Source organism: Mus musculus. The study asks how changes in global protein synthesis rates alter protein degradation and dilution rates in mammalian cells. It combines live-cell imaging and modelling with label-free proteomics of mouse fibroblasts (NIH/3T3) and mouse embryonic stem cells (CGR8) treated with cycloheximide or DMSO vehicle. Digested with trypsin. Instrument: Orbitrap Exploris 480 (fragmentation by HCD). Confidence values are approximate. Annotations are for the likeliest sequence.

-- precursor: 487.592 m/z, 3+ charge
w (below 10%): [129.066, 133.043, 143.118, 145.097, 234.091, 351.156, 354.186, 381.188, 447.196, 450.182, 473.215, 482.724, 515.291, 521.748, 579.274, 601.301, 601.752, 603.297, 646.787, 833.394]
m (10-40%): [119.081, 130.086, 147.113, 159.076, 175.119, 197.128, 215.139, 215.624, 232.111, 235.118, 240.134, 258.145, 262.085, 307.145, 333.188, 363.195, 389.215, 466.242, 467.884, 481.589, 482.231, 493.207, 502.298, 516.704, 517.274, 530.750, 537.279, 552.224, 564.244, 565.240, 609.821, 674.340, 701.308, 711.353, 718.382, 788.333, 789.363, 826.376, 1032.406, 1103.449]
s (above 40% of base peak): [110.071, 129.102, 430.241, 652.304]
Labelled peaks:
ion	m/z
y1 +K	147.113
y3 +NQ	389.215
y4 +L	502.298
y7 +DSE	833.394
y10²⁺ +KEK	609.821
y1-H2O	129.102
y1-NH3	130.086
y2-NH3	258.145
y10-NH3²⁺	601.301
b6-H2O²⁺	363.195
a2	215.139
precursor-H2O³⁺	481.589
Peptide matches:
1) EIKEKDSELNQK (confidence 0.99)
Molecular formula: C61H105N17O24
Calculated monoisotopic mass: 1459.7518 Da
Cleavages seen: 5 of 11
Neutral mass: 1459.754 Da
Probable second peptide in the scan: DAPRPDHPPHDGHSPASR, charge 4, m/z 487.23; its peaks: y1 175.119, y3 333.188, y4 430.241, y5 517.274, b5 537.279, b6 652.304, y7 711.353, b7 789.363, y8 826.376